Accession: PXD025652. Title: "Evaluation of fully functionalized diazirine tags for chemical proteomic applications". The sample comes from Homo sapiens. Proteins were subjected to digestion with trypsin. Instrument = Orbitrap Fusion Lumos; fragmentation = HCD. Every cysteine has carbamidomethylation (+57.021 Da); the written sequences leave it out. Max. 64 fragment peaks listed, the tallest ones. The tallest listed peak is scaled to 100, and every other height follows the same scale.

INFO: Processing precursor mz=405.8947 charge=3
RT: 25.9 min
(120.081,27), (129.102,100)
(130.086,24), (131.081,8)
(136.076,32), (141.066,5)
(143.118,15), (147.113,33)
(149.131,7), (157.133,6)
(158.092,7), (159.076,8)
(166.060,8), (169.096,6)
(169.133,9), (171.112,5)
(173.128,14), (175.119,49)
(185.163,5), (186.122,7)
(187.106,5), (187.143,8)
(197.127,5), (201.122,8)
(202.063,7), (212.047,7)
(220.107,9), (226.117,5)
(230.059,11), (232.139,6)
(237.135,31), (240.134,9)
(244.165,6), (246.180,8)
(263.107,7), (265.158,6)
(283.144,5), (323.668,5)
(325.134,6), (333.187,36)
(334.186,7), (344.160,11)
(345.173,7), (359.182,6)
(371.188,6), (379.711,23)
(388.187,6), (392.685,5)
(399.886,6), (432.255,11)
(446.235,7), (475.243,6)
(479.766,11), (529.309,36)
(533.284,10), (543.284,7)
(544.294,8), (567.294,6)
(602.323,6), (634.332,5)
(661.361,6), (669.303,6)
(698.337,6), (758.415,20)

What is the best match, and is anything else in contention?
GTVSLPSKAAER 99%

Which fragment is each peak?
131.08: a2; 141.07: b2-H2O; 158.09: y1-NH3; 159.08: b2; 175.12: y1; 240.13: b3-H2O; 345.17: b4; 379.71: y7 2+; 399.89: prec-H2O 3+; 446.24: y4; 479.77: y9 2+; 661.36: y6; 758.42: y7

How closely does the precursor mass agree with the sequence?
We calculate m/z 405.8946, so the error is +0.3 ppm.

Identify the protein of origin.
Heme A synthase COX15 (COX15, Q7KZN9), residues 56 to 67.

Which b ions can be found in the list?
b2 and b4.